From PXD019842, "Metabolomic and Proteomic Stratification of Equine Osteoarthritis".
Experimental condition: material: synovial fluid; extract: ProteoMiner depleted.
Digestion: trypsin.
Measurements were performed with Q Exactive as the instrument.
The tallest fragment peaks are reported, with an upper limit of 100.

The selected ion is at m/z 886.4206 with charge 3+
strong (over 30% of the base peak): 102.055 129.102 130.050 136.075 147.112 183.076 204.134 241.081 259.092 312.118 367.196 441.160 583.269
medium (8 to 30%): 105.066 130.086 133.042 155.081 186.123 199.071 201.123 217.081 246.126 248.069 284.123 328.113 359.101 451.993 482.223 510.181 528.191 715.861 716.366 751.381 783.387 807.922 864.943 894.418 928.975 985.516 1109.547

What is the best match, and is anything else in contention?
1. (-17.03)-QAEESC(+57.02)LQNLASRYLQTVTDYGK, 99%

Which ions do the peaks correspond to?
y1 at 147.11 | y2 at 204.13 | y3 at 367.20 | y4 at 482.22 | y5 at 583.27 | y7 at 783.39 | y12^2 at 715.86 | y13^2 at 751.38 | y14^2 at 807.92 | y15^2 at 864.94 | y16^2 at 928.98 | y17^2 at 985.52 | b2 at 183.08 | b3 at 312.12 | b4 at 441.16 | b5 at 528.19 | y1-H2O at 129.10 | y1-NH3 at 130.09 | y2-H2O at 186.12 | y8-NH3 at 894.42 | b5-H2O at 510.18 | a2 at 155.08 | a3 at 284.12 | internal ES-H2O at 199.07 | internal TV at 201.12 | internal ES at 217.08 | internal EE-H2O at 241.08 | internal SC(+57.02) at 248.07 | internal EE at 259.09 | immonium E at 102.06 | immonium C(cam) at 133.04 | immonium Y at 136.08 | y12^2 isotope at 716.37

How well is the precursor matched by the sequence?
Referenced to the computed m/z of 886.4219, the error is -1.5 ppm.